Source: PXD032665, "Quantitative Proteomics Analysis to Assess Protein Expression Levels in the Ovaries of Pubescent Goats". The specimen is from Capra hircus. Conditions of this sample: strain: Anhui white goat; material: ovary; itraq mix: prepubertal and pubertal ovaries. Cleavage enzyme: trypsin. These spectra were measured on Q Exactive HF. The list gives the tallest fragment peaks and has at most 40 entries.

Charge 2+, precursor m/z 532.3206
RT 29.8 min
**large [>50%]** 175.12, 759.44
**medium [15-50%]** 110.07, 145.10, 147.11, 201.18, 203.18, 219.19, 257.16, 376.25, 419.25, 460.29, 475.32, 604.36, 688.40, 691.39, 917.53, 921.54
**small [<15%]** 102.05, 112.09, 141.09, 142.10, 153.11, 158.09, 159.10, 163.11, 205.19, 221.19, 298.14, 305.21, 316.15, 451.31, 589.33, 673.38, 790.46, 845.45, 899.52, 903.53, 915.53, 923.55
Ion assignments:
  175.12 y1
  460.29 y4
  589.33 y5
  688.40 y6
  376.25 b1
  475.32 b2
  604.36 b3
  691.39 b4
  790.46 b5
  158.09 y1-17
  257.16 y2-17
  673.38 b4-18
  298.14 int(VES-18)
  316.15 int(VES)
  102.05 immonium E
  112.09 immonium R-17
  305.21 cleaved tag
Shortlist:
#1 [+304.2054]-AVESVVR (confident, 99%)
Mods: an iTRAQ 8-plex tag on the N-terminus
Matched intensity: 42%
Cleavages seen: 6 of 6
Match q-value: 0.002
Precursor neutral mass: 1062.627 Da